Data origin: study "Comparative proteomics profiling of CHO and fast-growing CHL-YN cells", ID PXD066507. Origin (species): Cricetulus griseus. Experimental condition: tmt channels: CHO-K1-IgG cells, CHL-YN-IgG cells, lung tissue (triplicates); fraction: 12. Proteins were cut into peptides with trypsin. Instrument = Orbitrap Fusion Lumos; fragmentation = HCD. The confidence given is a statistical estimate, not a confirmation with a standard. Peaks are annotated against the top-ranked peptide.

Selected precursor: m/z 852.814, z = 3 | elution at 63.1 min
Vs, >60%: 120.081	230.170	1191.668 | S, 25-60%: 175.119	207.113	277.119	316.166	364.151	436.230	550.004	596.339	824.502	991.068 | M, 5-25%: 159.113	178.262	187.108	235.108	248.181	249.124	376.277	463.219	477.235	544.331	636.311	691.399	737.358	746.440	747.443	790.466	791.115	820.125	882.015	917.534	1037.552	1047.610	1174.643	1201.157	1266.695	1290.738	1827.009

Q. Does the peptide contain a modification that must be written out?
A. Modified: yes (a TMT 6/10/11-plex tag on K9 and a TMT 6/10/11-plex tag on K12).

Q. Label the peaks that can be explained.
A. imm. F 120.081, a2 159.113, y1 175.119, b2 187.108, int. SF-CO 207.113, intact tag 230.170, int. SF 235.108, int. FE-CO 249.124, int. FE 277.119, b3-H2O 316.166, int. SFE 364.151, y3 436.230, b4 463.219, int. SFEL 477.235, int. ADK(+229.16) 544.331, y8²⁺ 596.339, y5 636.311, int. FADK(+229.16) 691.399, y6 737.358, y10²⁺ 824.502, y11²⁺ 882.015, y12²⁺ 917.534, y13²⁺ 991.068, y14²⁺ 1047.610, y8-NH3 1174.643, y8 1191.668, b9 1266.695, y9 1290.738

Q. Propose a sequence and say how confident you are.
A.
1) VSFELFADK(+229.16)VPK(+229.16)TAENFR (prob. 0.99)

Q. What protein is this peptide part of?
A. Peptidyl-prolyl cis-trans isomerase A (PPIA, P14851), residues 20 to 37; it is shared, with other genes numbering 4.

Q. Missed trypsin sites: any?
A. 2 missed, following K9 and K12.